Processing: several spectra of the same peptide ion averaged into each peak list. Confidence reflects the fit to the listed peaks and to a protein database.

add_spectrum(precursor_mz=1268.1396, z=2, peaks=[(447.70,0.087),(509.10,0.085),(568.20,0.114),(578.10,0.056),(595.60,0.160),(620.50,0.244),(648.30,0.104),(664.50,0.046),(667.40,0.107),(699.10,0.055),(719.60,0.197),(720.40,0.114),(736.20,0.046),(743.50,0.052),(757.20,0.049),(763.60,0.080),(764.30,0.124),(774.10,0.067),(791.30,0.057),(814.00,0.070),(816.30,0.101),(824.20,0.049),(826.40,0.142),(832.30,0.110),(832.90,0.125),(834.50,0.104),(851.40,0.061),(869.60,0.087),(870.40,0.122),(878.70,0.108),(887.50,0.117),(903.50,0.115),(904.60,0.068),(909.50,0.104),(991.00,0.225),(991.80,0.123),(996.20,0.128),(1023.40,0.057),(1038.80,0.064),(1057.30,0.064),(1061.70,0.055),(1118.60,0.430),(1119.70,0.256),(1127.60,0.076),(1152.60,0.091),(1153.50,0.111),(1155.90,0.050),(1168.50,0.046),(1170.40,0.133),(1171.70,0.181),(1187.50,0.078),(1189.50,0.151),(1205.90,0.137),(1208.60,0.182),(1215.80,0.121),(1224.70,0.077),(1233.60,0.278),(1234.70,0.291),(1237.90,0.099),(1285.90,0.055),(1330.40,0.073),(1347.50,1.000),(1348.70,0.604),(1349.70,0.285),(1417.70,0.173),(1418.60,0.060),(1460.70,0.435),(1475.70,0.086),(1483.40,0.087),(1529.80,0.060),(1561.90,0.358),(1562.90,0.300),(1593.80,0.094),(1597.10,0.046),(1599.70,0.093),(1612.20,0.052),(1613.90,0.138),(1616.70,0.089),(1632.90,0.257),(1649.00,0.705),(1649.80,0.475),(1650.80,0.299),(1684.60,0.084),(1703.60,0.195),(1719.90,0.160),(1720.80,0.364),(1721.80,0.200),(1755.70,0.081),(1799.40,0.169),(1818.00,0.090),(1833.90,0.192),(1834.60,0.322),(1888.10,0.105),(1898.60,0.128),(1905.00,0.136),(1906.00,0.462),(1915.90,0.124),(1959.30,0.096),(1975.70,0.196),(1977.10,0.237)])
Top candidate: SNGTVTAANASTLNDGASALVLMSAAK, confident
Chemical formula: C104H179N31O40S; Calculated monoisotopic mass: 2534.2646 Da; Share of listed intensity explained: 47%; Source protein: Acetyl-CoA acetyltransferase (erg10, Q9UQW6); Residues: 240-266; Species: Schizosaccharomyces pombe; Order not shown by the fragments: N2-A7, A17-S18, L22-K27
Annotation: y6 620.50 | y7 719.60 | y7 M+1 720.40 | b9 816.30 | y8 832.30 | y18-H2O 2+ 851.40 | b10-NH3 870.40 | b10 887.50 | y9 903.50 | y9 M+1 904.60 | b12-H2O 1057.30 | y11 1061.70 | y12 1118.60 | y12 M+1 1119.70 | y26 2+ 1224.70 | y13 1233.60 | y14 1347.50 | y14 M+1 1348.70 | b15 1417.70 | b15 M+1 1418.60 | y15 1460.70 | y16 1561.90 | y16 M+1 1562.90 | b18 1632.90 | y17 1649.00 | y17 M+1 1649.80 | b19 1703.60 | y18 1719.90 | y19 1833.90 | y20 1905.00 | b21 1915.90

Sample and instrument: Sample from Schizosaccharomyces pombe. Fragmentation type: CID. Fragments were measured at unit resolution, so match them within 0.5 m/z.